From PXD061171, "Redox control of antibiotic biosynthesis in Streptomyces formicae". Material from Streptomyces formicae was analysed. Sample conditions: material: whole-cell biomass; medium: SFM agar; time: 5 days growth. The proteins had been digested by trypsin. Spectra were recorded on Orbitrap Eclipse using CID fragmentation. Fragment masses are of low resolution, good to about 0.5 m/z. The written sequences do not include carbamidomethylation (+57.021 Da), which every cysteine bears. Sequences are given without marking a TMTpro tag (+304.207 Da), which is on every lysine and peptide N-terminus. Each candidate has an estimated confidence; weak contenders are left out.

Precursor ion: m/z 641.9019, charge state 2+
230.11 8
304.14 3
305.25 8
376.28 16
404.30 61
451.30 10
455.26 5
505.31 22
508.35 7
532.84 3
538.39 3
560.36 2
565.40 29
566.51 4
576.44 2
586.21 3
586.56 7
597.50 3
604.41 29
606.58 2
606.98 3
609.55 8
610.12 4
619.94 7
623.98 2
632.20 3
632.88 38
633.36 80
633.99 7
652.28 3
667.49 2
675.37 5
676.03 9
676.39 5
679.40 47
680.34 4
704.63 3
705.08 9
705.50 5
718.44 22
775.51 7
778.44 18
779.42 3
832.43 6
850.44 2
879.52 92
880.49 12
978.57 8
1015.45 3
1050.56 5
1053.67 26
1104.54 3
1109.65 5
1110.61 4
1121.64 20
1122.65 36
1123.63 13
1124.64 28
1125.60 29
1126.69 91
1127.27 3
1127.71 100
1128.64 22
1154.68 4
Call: VTVNGGK
Conf.: firm, 99%
Not ruled out: -
Formula: C44[13C]14H101N11[15N]4O16
Monoisotopic mass: 1281.7902 Da
Precursor mass error: -0.7 ppm
Matched intensity: 46%
Residues whose order the peaks leave open: none
Peak annotations: 451.30 = y1 | 508.35 = y2 | 565.40 = y3 | 679.40 = y4 | 778.44 = y5 | 879.52 = y6 | 404.30 = b1 | 505.31 = b2 | 604.41 = b3 | 718.44 = b4 | 775.51 = b5 | 832.43 = b6 | 376.28 = a1 | 576.44 = a3 | 633.36 = precursor-H2O++ | 566.51 = y3 isotope | 680.34 = y4 isotope | 779.42 = y5 isotope | 880.49 = y6 isotope